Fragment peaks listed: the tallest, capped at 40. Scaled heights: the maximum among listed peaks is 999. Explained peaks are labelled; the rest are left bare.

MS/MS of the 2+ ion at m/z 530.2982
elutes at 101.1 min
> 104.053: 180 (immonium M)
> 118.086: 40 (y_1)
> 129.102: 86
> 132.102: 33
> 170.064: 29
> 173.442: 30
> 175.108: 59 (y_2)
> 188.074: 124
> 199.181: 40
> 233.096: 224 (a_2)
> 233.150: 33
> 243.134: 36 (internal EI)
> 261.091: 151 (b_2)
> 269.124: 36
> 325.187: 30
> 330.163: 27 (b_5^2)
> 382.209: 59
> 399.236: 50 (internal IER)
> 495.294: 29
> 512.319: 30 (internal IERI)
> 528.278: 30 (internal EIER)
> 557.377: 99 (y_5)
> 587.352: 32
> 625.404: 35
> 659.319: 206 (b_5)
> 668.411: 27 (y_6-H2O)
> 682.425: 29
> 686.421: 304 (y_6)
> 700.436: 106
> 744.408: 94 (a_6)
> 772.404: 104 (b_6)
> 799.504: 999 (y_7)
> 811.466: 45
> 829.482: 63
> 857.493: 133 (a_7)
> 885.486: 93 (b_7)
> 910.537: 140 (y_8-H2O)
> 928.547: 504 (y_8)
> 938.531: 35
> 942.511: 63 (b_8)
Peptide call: MEIERILGV (prob. 99%)
Modified residues: none | Precursor error: +2.3 ppm | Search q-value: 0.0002 | Protein match: Cytoplasmic dynein 1 heavy chain 1 (DYNC1H1, Q14204) | Taxon: Homo sapiens

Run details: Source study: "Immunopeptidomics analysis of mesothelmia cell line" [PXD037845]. Taxonomy: Homo sapiens. There was no protease digestion in this experiment. These spectra were measured on Orbitrap Fusion.